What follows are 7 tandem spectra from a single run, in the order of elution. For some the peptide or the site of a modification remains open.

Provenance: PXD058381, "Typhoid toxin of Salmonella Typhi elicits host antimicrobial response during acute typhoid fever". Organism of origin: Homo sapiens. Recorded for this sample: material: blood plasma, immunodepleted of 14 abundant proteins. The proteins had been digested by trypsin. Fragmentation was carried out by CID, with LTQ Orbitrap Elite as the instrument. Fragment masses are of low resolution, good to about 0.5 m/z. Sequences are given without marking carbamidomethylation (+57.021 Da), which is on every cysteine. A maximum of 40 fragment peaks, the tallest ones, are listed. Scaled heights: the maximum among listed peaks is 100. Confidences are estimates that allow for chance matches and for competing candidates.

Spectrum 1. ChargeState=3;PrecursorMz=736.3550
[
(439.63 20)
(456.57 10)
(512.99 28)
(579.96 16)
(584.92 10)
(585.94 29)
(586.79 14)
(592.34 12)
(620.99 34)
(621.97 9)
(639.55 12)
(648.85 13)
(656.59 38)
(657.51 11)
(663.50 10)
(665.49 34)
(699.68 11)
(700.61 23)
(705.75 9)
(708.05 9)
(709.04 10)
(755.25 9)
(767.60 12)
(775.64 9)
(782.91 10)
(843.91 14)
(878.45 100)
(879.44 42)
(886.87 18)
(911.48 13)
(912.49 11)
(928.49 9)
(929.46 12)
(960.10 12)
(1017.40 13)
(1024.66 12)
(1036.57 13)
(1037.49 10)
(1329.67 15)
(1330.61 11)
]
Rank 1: TRHTASAWLM[Oxidation]SAPNSGPHNR
Chance of being right: 0.90
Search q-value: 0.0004 | Source protein: N-acetylmuramoyl-L-alanine amidase (PGLYRP2, Q96PD5) | Protein positions: 46-65 | Observed mass: 2206.043 Da
Peak identities: 878.45 is y8, 1036.57 is y10, 592.34 is y11++, 648.85 is y12++, 911.48 is b8, 1024.66 is b9, 1329.67 is b12, 665.49 is b12++, 960.10 is b18++, 1017.40 is b19++, 620.99 is b11-H2O++, 656.59 is b12-H2O++, 879.44 is y8 13C, 1037.49 is y10 13C, 1330.61 is b12 13C

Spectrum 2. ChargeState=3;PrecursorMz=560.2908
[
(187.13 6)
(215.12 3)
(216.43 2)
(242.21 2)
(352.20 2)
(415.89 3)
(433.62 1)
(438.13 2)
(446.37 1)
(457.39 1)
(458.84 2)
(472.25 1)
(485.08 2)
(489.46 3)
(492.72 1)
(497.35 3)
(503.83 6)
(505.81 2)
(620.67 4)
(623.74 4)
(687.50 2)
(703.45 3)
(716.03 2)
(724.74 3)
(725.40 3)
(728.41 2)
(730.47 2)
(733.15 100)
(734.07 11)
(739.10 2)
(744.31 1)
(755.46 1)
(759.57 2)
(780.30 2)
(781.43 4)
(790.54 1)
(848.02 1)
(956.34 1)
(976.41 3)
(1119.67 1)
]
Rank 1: TLYKVQNECPGITR
Chance of being right: 0.90
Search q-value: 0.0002 | Source protein: Carboxypeptidase N catalytic chain (CPN1, P15169) | Protein positions: 34-47 | Observed mass: 1677.851 Da
Peak identities: 703.45 is y6, 352.20 is y6++, 215.12 is b2, 976.41 is b8, 780.30 is y13-H2O++, 187.13 is a2, 733.15 is y12++ or b6

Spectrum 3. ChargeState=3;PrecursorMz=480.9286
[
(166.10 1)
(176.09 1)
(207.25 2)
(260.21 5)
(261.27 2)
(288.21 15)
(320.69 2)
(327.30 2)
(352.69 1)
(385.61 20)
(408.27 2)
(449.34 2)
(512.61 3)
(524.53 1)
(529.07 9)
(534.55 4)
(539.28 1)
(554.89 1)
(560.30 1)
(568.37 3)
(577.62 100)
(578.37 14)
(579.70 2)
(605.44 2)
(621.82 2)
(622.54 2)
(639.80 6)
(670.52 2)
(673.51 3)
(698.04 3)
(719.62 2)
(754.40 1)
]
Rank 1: AQSPARPRDSSLR
Chance of being right: 0.70
Observed mass: 1439.764 Da
Peak identities: 288.21 is y2, 529.07 is y9++, 568.37 is b11-H2O++, 385.61 is y10+++ or b11+++, 577.62 is b11++ or y10++

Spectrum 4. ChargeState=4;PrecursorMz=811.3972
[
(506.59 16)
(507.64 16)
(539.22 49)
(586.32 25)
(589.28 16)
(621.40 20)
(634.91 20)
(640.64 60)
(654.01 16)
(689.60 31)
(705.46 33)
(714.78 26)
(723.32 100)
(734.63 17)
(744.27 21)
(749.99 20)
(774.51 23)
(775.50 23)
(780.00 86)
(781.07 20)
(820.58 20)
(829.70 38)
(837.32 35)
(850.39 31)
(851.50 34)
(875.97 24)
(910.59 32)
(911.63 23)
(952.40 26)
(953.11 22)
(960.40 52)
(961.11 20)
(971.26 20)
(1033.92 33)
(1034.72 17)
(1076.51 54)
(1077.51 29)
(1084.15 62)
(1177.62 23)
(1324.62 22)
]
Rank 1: CKEVKVEKPTADAEAYVFTPNMICAGGEK
Chance of being right: 0.90
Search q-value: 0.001 | Source protein: Complement C1s subcomponent (C1S, P09871) | Protein positions: 595-623 | Observed mass: 3241.560 Da
Peak identities: 621.40 is y6, 1076.51 is y10, 1177.62 is y11, 589.28 is y11++, 1324.62 is y12, 829.70 is y15++, 744.27 is b6, 910.59 is b16++, 960.40 is b17++, 640.64 is b17+++, 1033.92 is b18++, 689.60 is b18+++, 1084.15 is b19++, 723.32 is b19+++, 837.32 is b22+++, 1077.51 is y10 13C

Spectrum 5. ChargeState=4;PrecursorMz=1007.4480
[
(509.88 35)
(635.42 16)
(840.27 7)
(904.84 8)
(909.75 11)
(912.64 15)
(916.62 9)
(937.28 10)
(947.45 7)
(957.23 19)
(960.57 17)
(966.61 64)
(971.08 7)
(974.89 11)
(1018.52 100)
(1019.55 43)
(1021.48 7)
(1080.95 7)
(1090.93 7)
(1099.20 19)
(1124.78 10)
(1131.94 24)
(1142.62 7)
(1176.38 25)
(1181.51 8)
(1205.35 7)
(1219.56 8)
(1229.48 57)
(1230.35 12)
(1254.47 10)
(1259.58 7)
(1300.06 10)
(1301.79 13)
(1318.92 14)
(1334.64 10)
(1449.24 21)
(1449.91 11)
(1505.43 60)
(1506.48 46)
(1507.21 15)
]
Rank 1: GDAVCTESGWRPLPSCEEKSCDNPYIPNGDYSPLR
Chance of being right: 0.90
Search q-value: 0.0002 | Source protein: Complement factor H (CFH, P08603) | Protein positions: 247-281 | Observed mass: 4025.763 Da
Peak identities: 635.42 is y5, 1018.52 is y9, 509.88 is y9++, 1300.06 is y22++, 904.84 is y23+++, 1099.20 is y28+++, 1219.56 is b11, 1080.95 is b19++, 1318.92 is b23++, 1505.43 is b26++, 1131.94 is b30+++ or y10, 1019.55 is y9 13C

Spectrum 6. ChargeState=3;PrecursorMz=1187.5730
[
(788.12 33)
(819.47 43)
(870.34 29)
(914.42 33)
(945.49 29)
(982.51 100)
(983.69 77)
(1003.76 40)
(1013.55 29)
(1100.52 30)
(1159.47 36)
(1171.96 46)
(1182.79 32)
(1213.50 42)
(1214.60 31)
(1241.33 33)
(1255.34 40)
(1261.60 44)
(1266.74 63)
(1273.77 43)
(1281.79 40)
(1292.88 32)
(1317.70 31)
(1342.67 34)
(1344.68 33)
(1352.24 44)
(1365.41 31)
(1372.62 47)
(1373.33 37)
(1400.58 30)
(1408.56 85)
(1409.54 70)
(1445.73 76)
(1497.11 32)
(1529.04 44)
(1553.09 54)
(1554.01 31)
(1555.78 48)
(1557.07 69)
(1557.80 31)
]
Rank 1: TSNPYRVPANLENVGFEVQTAEDDLKTDFYK
Chance of being right: 0.90
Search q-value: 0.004 | Source protein: Complement component C6 (C6, P13671) | Protein positions: 226-256 | Observed mass: 3559.697 Da
Peak identities: 914.42 is y7, 1273.77 is y10, 1344.68 is y11, 1445.73 is y12, 1003.76 is y17++, 1372.62 is y24++, 1100.52 is b10, 1213.50 is b11, 1342.67 is b12, 1555.78 is b14, 1266.74 is b23++, 1553.09 is b28++, 1214.60 is b11 13C

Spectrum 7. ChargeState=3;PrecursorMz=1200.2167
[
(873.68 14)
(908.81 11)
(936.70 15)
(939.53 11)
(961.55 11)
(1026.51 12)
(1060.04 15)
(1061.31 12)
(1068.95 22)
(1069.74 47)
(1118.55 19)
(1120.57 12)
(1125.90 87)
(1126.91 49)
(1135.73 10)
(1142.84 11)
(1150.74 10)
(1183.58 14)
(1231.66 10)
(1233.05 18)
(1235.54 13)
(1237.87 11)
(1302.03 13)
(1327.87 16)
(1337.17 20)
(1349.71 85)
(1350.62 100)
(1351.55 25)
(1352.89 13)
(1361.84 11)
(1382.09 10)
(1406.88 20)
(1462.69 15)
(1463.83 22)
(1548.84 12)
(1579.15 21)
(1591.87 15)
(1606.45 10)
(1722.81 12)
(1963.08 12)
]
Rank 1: MRKDDIMLDEGMLQSLMELPDQYNYGMYAK
Chance of being right: 0.90
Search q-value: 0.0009 | Source protein: Complement component C8 alpha chain (C8A, P07357) | Protein positions: 303-332 | Observed mass: 3597.628 Da
Peak identities: 1349.71 is y11, 1462.69 is y12, 1591.87 is y13, 1722.81 is y14, 1118.55 is b9, 1548.84 is b13, 1068.95 is b18++, 1125.90 is b19++, 1231.66 is b21++, 1120.57 is y9-NH3, 1235.54 is y10-NH3, 1060.04 is b18-H2O++